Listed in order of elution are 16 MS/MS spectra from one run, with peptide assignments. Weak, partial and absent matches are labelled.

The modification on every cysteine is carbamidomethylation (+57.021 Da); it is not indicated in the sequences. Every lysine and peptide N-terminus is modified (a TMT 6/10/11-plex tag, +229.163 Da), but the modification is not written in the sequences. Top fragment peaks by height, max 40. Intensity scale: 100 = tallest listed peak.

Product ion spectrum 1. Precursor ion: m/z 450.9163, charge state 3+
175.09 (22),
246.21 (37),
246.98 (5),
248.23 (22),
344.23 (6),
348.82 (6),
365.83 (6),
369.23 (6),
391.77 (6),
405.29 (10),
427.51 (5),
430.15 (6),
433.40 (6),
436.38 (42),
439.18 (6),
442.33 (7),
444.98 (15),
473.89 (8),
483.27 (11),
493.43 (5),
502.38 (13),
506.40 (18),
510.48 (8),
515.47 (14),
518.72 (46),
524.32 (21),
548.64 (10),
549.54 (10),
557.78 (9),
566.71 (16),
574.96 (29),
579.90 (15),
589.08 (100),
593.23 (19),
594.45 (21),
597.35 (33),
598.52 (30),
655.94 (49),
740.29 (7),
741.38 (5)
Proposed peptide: RPQFSTTER [99%]
Matched peaks: {"175.09": "y1", "405.29": "y3", "444.98": "prec-H2O^3", "473.89": "b6^2", "483.27": "b2 or y8^2", "515.47": "b7-H2O^2", "524.32": "b7^2", "579.90": "b8-H2O^2", "589.08": "b8^2", "593.23": "y5", "740.29": "y6"}

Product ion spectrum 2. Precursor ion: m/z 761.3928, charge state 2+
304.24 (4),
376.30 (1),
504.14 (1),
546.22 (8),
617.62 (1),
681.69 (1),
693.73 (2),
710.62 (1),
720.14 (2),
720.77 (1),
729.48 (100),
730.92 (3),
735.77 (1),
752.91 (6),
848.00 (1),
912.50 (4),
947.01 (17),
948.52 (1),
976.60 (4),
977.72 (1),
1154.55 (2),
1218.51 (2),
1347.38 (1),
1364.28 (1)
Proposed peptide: M(ox)NGVTLDLEER [90%]
Matched peaks: {"304.24": "y2", "546.22": "y4", "976.60": "b7", "977.72": "b7 iso1", "1218.51": "b9"}

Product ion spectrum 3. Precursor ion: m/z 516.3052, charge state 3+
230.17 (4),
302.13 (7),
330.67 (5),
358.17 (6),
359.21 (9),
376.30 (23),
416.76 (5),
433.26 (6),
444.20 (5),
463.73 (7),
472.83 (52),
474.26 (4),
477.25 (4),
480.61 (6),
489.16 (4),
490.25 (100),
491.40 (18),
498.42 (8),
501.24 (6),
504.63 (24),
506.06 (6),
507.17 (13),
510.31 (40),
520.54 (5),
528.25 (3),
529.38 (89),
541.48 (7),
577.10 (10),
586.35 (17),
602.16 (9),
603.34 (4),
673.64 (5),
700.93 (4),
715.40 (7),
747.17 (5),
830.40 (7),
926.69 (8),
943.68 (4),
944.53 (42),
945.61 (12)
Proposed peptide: VCILDGGINK [99%]
Matched peaks: {"330.67": "y4^2", "359.21": "y5^2 or y1-NH3", "376.30": "y1", "416.76": "y6^2", "444.20": "b6^2", "463.73": "b7-H2O^2", "472.83": "b7^2", "489.16": "b2", "490.25": "y2", "491.40": "y2 iso1", "510.31": "prec-H2O^3", "529.38": "b8^2", "586.35": "b9^2 or y3-NH3", "602.16": "b3", "715.40": "b4", "830.40": "b5", "944.53": "b7"}

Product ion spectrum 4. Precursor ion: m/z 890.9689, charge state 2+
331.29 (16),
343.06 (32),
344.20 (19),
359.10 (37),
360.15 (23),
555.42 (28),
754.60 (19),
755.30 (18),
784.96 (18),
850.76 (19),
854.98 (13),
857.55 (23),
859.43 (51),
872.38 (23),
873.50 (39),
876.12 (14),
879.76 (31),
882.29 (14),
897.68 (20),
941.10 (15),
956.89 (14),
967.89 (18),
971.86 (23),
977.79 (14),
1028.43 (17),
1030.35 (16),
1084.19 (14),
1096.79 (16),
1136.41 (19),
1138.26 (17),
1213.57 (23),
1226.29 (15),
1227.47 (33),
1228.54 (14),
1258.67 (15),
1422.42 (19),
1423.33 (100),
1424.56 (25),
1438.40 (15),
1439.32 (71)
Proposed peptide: EPVAQMPLMPDAPR [90%]
Matched peaks: {"331.29": "a1", "343.06": "y3", "359.10": "b1", "555.42": "b3 or y5", "754.60": "b5", "857.55": "a6", "882.29": "prec-H2O^2"}

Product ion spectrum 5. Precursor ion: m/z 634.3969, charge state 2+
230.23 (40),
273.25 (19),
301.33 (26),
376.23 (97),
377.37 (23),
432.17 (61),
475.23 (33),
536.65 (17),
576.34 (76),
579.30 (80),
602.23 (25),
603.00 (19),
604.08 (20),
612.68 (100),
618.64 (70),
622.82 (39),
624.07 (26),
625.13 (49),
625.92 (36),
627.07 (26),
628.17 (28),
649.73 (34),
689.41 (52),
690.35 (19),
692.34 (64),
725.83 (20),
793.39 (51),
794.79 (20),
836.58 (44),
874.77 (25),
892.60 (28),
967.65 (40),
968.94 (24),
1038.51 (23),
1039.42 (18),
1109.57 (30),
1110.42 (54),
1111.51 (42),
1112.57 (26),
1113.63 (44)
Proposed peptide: AMFLTVK [99%]
Matched peaks: {"273.25": "a1", "301.33": "b1", "376.23": "y1", "377.37": "y1 iso1", "432.17": "b2", "475.23": "y2", "576.34": "y3", "579.30": "b3", "625.13": "prec-H2O^2", "689.41": "y4", "690.35": "y4 iso1", "692.34": "b4", "793.39": "b5", "836.58": "y5", "892.60": "b6", "967.65": "y6"}

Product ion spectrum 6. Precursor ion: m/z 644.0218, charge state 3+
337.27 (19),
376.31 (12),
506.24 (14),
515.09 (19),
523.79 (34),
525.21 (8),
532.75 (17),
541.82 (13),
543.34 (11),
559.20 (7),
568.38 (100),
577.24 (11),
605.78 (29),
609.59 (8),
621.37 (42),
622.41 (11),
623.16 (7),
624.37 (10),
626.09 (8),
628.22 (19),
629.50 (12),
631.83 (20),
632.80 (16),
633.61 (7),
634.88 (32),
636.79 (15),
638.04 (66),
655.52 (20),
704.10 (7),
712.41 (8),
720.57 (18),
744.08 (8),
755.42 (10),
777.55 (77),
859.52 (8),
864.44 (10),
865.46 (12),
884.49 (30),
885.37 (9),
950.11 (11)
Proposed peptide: AIILDEPTAGVDPYAR [90%]
Matched peaks: {"506.24": "y4", "523.79": "y10^2", "541.82": "b8^2", "568.38": "b9-H2O^2", "605.78": "b10^2", "621.37": "y5", "622.41": "y5 iso1", "638.04": "prec-H2O^3", "655.52": "b11^2", "704.10": "b12-H2O^2", "720.57": "y6", "755.42": "b5", "777.55": "y7", "884.49": "b6", "885.37": "b6 iso1"}

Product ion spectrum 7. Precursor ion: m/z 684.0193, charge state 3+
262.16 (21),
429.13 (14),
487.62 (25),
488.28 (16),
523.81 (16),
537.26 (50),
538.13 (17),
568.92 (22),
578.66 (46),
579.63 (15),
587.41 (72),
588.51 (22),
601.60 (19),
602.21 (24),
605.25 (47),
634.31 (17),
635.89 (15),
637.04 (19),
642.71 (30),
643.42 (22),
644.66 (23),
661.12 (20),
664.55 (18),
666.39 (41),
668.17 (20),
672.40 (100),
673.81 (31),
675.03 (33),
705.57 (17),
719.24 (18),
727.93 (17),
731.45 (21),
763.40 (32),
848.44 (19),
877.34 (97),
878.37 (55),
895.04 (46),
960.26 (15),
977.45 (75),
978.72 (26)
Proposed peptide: QEYLNPVEENPFVSR [99%]
Matched peaks: {"262.16": "y2", "537.26": "b7^2", "587.41": "y10^2", "605.25": "y5", "644.66": "y11^2", "666.39": "b9^2", "719.24": "y6", "763.40": "b4", "848.44": "y7", "877.34": "b5", "878.37": "b5 iso1", "895.04": "b13^2", "977.45": "y8"}

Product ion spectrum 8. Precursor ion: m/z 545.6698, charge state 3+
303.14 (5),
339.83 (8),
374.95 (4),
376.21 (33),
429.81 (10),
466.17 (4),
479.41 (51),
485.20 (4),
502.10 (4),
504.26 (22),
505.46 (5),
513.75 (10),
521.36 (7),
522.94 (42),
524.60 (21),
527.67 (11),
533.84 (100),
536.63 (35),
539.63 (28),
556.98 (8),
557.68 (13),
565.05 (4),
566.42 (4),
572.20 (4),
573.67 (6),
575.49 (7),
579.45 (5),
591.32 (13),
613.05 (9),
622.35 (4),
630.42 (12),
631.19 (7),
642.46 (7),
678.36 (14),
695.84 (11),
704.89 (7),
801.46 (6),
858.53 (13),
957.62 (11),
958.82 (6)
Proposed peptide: TIMLLGVSSQK [99%]
Matched peaks: {"303.14": "a1", "339.83": "y4^2", "376.21": "y1", "429.81": "b6^2", "479.41": "b7^2", "504.26": "y2", "513.75": "b8-H2O^2", "522.94": "b8^2", "539.63": "prec-H2O^3", "566.42": "b9^2", "591.32": "y3", "630.42": "b10^2", "678.36": "y4", "801.46": "b5", "858.53": "b6", "957.62": "b7", "958.82": "b7 iso1"}

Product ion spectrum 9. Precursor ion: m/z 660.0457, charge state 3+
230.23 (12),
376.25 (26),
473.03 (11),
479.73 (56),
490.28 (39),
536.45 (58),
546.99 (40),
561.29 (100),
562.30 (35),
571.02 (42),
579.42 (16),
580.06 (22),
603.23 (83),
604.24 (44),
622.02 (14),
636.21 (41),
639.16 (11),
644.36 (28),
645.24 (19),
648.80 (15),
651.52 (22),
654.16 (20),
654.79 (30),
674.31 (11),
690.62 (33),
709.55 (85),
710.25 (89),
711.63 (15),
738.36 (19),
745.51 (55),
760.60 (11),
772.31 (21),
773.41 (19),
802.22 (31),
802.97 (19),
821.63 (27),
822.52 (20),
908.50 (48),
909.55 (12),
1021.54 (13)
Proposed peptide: DRESFPMILVANK [90%]
Matched peaks: {"376.25": "y1", "490.28": "y2", "546.99": "b7^2", "561.29": "y3", "562.30": "y3 iso1", "603.23": "b8^2", "654.16": "prec-H2O^3", "709.55": "b10^2", "802.22": "b12^2"}

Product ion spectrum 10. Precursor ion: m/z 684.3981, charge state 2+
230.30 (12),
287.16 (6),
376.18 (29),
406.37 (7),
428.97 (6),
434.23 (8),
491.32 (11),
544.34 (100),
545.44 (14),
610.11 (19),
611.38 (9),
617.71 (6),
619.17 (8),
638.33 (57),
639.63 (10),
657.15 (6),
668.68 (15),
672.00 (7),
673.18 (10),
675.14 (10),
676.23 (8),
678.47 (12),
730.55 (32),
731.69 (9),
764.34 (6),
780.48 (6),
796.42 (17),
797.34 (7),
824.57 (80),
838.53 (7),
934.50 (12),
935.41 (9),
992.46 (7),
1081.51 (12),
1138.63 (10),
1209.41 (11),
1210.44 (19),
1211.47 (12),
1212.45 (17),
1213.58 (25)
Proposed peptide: GFGFWPAK [99%]
Matched peaks: {"287.16": "b1", "376.18": "y1", "406.37": "a2", "434.23": "b2", "491.32": "b3", "544.34": "y3", "545.44": "y3 iso1", "638.33": "b4", "675.14": "prec-H2O^2", "730.55": "y4", "731.69": "y4 iso1", "796.42": "a5", "824.57": "b5", "934.50": "y6", "935.41": "y6 iso1", "992.46": "b7", "1081.51": "y7"}

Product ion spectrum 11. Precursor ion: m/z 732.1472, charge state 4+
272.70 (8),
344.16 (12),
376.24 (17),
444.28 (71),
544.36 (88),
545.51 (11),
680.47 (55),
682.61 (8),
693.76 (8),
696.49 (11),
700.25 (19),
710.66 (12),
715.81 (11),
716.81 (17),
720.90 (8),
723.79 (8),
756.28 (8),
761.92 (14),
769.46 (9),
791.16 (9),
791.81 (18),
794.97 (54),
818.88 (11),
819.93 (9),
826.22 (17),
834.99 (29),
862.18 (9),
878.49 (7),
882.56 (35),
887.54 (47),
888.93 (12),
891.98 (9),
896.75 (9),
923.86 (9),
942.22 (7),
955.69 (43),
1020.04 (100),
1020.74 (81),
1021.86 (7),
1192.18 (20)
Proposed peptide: DATGHVLLTDSELSLQEPM(ox)VPAK [90%]
Matched peaks: {"272.70": "y3^2", "376.24": "y1", "444.28": "y6^2", "544.36": "y3", "545.51": "y3 iso1", "791.81": "b13^2", "826.22": "b14-H2O^2", "834.99": "b14^2", "882.56": "b15-H2O^2", "887.54": "y6", "955.69": "b16^2", "1020.04": "b17^2"}

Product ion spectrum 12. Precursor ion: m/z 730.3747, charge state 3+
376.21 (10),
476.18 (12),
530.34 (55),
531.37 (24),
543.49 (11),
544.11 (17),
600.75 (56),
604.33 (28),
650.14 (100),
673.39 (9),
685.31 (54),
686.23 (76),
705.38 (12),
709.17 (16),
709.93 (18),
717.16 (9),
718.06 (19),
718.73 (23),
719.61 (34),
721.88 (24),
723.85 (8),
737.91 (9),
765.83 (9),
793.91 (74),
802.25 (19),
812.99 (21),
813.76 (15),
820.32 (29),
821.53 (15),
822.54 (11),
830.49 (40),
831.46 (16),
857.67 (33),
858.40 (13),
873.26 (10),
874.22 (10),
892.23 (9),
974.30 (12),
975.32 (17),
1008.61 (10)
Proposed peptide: CEGAALVGVLVADTGADDAR [90%]
Matched peaks: {"476.18": "y4", "600.75": "b10^2", "604.33": "y6", "650.14": "b11^2", "685.31": "b12^2", "705.38": "y7", "793.91": "b14^2", "812.99": "b15-H2O^2", "820.32": "y8", "857.67": "b16^2"}

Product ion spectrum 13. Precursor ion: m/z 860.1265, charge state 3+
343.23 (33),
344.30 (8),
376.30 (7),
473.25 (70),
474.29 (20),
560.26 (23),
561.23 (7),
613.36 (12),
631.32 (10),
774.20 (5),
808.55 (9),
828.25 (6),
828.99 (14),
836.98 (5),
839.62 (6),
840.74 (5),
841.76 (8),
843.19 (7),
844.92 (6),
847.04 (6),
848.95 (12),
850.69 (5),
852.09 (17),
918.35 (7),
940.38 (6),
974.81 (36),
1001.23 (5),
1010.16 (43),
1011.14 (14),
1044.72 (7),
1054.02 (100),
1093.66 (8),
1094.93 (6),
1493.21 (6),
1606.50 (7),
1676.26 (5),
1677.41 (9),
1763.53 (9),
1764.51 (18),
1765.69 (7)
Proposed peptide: IPGSPSAAASSADMTFGGLASPK [90%]
Matched peaks: {"343.23": "b1", "376.30": "y1", "473.25": "y2", "474.29": "y2 iso1", "560.26": "y3", "561.23": "y3 iso1", "613.36": "y4-H2O", "631.32": "y4", "839.62": "b7", "852.09": "b16-H2O^2", "918.35": "b18^2", "940.38": "y18-H2O^2", "974.81": "b19^2", "1010.16": "b20^2", "1054.02": "b21^2"}

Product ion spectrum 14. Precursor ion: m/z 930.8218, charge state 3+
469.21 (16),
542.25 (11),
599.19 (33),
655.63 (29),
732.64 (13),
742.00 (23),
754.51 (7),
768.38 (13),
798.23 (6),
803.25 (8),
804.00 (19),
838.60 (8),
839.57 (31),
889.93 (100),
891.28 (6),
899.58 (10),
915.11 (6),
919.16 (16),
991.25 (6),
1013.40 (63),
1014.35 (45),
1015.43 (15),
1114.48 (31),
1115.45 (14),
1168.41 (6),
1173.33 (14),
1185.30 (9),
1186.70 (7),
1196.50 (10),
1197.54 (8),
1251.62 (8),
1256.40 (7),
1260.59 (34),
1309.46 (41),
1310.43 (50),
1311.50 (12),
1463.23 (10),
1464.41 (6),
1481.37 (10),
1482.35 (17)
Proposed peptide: GPGDVVSIEILPGAAATPSGDDAQAPR [90%]
Matched peaks: {"542.25": "y5", "732.64": "b13^2 or y16-H2O^2", "754.51": "b6", "768.38": "b14^2", "798.23": "y17^2", "803.25": "b15^2", "889.93": "b17^2", "919.16": "y19^2", "1013.40": "y10", "1014.35": "y10 iso1", "1114.48": "y11", "1115.45": "y11 iso1", "1168.41": "y12-NH3", "1185.30": "y12", "1196.50": "b10", "1197.54": "b10 iso1", "1256.40": "y13", "1260.59": "b25^2"}

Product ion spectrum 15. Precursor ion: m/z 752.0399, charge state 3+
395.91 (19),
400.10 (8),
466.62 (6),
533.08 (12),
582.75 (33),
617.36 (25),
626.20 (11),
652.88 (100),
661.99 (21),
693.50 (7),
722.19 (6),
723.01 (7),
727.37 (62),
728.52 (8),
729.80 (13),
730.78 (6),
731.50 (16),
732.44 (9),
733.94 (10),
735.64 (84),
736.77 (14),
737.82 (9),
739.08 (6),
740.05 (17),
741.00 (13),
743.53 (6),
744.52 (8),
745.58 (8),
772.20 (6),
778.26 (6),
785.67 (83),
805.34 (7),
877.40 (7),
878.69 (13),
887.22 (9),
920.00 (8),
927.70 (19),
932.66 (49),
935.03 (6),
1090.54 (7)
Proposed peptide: FNAENMEVSAFPGDVEIR [60%]
Matched peaks: {"582.75": "b8^2", "617.36": "b9-H2O^2", "626.20": "b9^2", "652.88": "b10-H2O^2", "661.99": "b10^2", "735.64": "b11^2", "785.67": "y7", "805.34": "b5", "932.66": "y8", "1090.54": "y10"}

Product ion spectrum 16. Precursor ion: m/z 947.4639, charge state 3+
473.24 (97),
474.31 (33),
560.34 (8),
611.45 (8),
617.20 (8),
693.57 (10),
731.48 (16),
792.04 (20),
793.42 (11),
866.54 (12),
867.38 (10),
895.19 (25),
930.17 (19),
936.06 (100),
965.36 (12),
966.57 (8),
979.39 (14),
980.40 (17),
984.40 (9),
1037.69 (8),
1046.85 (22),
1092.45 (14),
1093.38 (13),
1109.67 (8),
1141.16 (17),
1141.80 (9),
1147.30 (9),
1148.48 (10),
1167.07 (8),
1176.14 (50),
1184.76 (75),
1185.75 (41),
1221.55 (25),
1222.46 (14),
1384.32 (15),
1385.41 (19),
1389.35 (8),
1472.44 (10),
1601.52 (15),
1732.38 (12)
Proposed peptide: ESAEFSVLEYSEMGSSFNGSPK [99%]
Matched peaks: {"473.24": "y2", "474.31": "y2 iso1", "560.34": "y3", "611.45": "b9^2", "617.20": "y4", "731.48": "y5", "792.04": "b12-H2O^2", "793.42": "b5", "866.54": "b13^2", "895.19": "b14^2", "965.36": "y7", "979.39": "b7", "1092.45": "b8", "1109.67": "y9", "1141.16": "b19^2", "1184.76": "b20^2", "1221.55": "b9", "1222.46": "b9 iso1"}

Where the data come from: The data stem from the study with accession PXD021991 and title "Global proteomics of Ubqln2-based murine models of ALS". Organisms in this study: Homo sapiens and Mus musculus. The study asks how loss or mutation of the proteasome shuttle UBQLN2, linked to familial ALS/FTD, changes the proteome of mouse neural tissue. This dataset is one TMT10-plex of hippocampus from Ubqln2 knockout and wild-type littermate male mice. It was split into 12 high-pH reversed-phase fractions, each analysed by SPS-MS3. Sample conditions: material: hippocampus; tmt channels: Ubqln2 knockout and wild type littermates mixed; method: TMT10-plex SPS-MS3, Orbitrap Fusion; fraction: 2. Proteins were proteolysed with trypsin. MS/MS fragmentation: CID. Fragment tolerance: 0.5 m/z.